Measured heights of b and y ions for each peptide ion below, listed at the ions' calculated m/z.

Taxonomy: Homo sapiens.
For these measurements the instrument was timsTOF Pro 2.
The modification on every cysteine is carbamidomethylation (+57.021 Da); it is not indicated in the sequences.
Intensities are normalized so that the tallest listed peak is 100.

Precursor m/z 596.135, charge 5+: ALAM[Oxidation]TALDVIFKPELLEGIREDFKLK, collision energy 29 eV
256.166 77 b3+
403.201 61 b4+
504.249 44 b5+
553.322 67 y9++
575.286 69 b6+
617.843 100 y10++
650.387 38 y5+
688.370 25 b7+
694.386 57 b13++
779.430 35 y6+
803.397 50 b8+
843.975 93 y14++
902.465 79 b9+
1087.633 47 y18++
1145.146 93 y19++

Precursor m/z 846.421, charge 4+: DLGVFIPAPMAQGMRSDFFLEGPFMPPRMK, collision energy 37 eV
286.140 73 b3+
385.208 92 b4+
502.264 100 y8++
532.277 67 b5+
628.360 62 y5+
645.361 54 b6+
1003.522 10 y8+
1060.543 33 y9+
1112.581 49 b11+
1285.612 9 y22++
1378.158 41 b25++

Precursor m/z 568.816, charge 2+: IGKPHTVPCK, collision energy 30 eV
299.208 69 b3+
307.143 42 y2+
404.196 100 y3+
503.265 54 y4+
533.319 52 b5+
604.312 50 y5+
733.436 56 b7+
741.371 49 y6+
830.488 62 b8+
838.424 45 y7+
966.519 48 y8+
990.519 44 b9+

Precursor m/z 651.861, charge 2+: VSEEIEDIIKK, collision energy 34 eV
388.292 46 y3+
445.193 57 b4+
558.277 59 b5+
616.403 75 y5+
745.445 40 y6+
802.346 41 b7+
858.529 71 y7+
915.431 37 b8+
987.572 55 y8+
1116.615 68 y9+
1203.647 100 y10+

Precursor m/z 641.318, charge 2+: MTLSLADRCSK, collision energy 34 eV
233.095 27 b2+
394.175 52 y3+
433.212 98 b4+
550.277 59 y4+
617.333 12 b6+
665.304 34 y5+
732.360 36 b7+
736.341 60 y6+
849.425 27 y7+
936.457 35 y8+
1048.491 28 b9+
1049.541 100 y9+
1150.589 37 y10+

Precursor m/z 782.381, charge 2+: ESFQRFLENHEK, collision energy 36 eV
276.155 91 y2+
364.150 39 b3+
413.214 75 y3+
492.209 100 b4+
527.257 75 y4+
656.300 87 y5+
769.384 61 y6+
795.378 28 b6+
908.462 24 b7+
916.452 61 y7+
1037.505 87 b8+
1151.548 52 b9+
1288.607 24 b10+

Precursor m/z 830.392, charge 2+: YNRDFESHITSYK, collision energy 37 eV
397.208 100 y3+
498.256 34 y4+
825.353 97 b6+
835.431 93 y7+
912.385 53 b7+